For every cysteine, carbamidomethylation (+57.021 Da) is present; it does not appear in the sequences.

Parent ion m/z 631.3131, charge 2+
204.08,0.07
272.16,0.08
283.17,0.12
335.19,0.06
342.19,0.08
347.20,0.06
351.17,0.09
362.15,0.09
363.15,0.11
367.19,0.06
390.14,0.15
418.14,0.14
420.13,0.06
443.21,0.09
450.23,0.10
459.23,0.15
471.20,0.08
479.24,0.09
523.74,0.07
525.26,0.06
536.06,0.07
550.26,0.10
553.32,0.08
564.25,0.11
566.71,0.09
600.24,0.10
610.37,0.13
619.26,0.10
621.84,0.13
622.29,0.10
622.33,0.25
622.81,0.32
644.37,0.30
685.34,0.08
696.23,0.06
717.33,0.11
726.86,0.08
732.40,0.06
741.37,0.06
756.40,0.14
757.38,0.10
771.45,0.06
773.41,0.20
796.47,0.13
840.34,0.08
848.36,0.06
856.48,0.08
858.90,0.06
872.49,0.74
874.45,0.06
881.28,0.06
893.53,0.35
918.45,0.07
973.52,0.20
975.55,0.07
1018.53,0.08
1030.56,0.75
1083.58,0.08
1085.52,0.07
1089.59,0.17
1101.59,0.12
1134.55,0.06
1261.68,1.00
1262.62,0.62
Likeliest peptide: CAGTVEVEIQR
Estimated probability: 0.99
Modifications: only the fixed ones; Theoretical neutral mass: 1260.6132 Da; Precursor error: -1.3 ppm; Intensity explained: 36%; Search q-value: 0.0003; Source protein: Scavenger receptor cysteine-rich type 1 protein M130 (CD163, Q86VB7); Location: 382-392; Species: Homo sapiens; Precursor neutral mass: 1260.612 Da; Order taken from the database: E8-R11
Ion assignments: 204.08 (a2) | 362.15 (a4) | 390.14 (b4) | 471.20 (b5-H2O) | 600.24 (b6-H2O) | 622.81 (precursor-NH3(2+)) | 644.37 (y5) | 717.33 (b7) | 756.40 (y6-NH3) | 773.41 (y6) | 872.49 (y7) | 973.52 (y8) | 1030.56 (y9) | 1083.58 (y10-H2O) | 1101.59 (y10)

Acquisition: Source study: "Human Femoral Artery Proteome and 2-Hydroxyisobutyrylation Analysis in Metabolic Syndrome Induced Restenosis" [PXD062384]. Sample species: Homo sapiens. Tissue ground in liquid nitrogen, lysed in Triton X-100 buffer with protease inhibitors, acetone precipitated, trypsin digested, reduced and alkylated, desalted on Strata X SPE; Khib peptide enrichment for the modification analysis; timsTOF Pro LC-MS/MS. Cleaved with trypsin. The measurements were made on timsTOF Pro. Note that fragments of known charge are reported as if singly charged.